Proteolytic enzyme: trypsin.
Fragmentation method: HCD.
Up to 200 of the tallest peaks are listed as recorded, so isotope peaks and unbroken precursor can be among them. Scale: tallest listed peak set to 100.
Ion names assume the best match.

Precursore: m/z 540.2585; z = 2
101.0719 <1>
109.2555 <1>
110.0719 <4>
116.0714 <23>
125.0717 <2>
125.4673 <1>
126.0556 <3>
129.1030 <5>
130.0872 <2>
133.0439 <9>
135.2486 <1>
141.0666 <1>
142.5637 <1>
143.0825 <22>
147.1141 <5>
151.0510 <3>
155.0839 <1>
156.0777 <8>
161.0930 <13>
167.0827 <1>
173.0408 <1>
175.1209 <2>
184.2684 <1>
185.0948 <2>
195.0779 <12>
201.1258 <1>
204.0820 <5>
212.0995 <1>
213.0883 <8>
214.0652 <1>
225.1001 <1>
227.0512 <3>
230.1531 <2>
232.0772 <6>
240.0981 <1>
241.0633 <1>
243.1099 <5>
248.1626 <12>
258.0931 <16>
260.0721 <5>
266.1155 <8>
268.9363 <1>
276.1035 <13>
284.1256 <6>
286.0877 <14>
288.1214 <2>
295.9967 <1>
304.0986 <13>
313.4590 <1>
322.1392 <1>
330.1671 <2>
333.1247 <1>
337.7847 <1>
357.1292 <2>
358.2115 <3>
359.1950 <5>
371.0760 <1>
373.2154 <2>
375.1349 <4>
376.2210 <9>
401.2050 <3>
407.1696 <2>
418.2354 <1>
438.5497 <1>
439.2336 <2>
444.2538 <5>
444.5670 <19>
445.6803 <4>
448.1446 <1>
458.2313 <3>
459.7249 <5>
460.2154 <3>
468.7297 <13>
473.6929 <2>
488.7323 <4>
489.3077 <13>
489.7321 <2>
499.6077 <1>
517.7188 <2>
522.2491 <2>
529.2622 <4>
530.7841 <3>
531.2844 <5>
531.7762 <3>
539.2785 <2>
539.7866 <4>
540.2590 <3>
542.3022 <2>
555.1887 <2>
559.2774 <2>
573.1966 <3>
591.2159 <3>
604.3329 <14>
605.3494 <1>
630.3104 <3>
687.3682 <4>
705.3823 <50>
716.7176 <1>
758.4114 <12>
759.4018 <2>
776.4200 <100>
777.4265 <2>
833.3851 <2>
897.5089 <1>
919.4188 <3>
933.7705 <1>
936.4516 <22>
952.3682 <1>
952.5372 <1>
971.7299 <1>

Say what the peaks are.
* 147.1141 = y1 +K
* 248.1626 = y2 +T
* 376.2210 = y3 +Q
* 489.3077 = y4 +L
* 604.3329 = y5 +D
* 705.3823 = y6 +T
* 776.4200 = y7 +A
* 936.4516 = y8 +C[+57.0215]
* 468.7297 = y8^2
* 304.0986 = b2 +[+42.0106]-TC[+57.0215]
* 375.1349 = b3 +A
* 591.2159 = b5 +TD
* 129.1030 = y1-H2O
* 130.0872 = y1-NH3
* 230.1531 = y2-H2O
* 358.2115 = y3-H2O
* 359.1950 = y3-NH3
* 687.3682 = y6-H2O
* 758.4114 = y7-H2O
* 759.4018 = y7-NH3
* 919.4188 = y8-NH3
* 459.7249 = y8-H2O^2
* 460.2154 = y8-NH3^2
* 286.0877 = b2-H2O
* 357.1292 = b3-H2O
* 573.1966 = b5-H2O
* 116.0714 = a1
* 276.1035 = a2
* 540.2590 = parent^2
* 204.0820 = int(C[+57.0215]A-CO)
* 232.0772 = int(C[+57.0215]A)
* 288.1214 = int(ATD)
* 330.1671 = int(TDL)
* 333.1247 = int(C[+57.0215]AT)
* 401.2050 = int(ATDL)
* 458.2313 = int(TDLQ)
* 101.0719 = Q immonium
* 133.0439 = C(cam) immonium
* 777.4265 = y7+i

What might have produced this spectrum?
[+42.0106]-TC[+57.0215]ATDLQTK
Confidence in the match: very strong, 99%
Also possible: none found

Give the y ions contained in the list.
y1, y2, y3, y4, y5, y6, y7 and y8.

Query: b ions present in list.
b2, b3 and b5.

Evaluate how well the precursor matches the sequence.
Taking 540.2555 as the calculated m/z, the error equals +5.5 ppm.